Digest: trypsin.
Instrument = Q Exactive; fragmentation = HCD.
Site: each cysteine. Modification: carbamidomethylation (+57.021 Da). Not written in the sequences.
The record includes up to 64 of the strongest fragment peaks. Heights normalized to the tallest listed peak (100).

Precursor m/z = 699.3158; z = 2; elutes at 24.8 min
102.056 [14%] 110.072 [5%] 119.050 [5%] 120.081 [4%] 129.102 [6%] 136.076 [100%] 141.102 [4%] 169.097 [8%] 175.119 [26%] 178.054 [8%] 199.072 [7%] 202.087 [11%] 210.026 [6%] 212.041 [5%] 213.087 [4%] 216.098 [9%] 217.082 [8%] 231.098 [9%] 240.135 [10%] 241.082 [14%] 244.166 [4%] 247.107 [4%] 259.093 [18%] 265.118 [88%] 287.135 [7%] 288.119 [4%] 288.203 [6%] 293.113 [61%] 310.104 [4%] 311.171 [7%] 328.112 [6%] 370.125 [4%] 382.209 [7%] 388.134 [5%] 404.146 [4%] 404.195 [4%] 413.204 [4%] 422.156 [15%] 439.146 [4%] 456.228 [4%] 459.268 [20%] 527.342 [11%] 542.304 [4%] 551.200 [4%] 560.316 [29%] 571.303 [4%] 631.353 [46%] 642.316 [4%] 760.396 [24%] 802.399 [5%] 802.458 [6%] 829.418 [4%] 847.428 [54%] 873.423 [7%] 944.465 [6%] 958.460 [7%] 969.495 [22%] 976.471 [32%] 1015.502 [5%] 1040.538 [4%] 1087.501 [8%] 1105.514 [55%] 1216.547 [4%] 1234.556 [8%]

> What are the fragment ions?
136.076 [imm(Y)], 265.118 [a2], 293.113 [b2], 1105.514 [y10], 847.428 [y8], 631.353 [y6], 976.471 [y9], 560.316 [y5], 175.119 [y1], 760.396 [y7], 459.268 [y4], 259.093 [internal EE], 422.156 [b3], 102.056 [imm(E)], 241.082 [internal EE-H2O], 231.098 [internal EE-CO], 1234.556 [y11], 1087.501 [y10-H2O], 217.082 [internal ES], 958.460 [y9-H2O], 199.072 [internal ES-H2O], 288.203 [y2], 388.134 [internal EEE], 542.304 [y5-H2O], 1216.547 [y11-H2O], 829.418 [y8-H2O], 370.125 [internal EEE-H2O], 404.146 [b3-H2O], 551.200 [b4], 288.119 [internal SEA]

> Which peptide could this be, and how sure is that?
YEEESEATGNLR
Confidence: 99%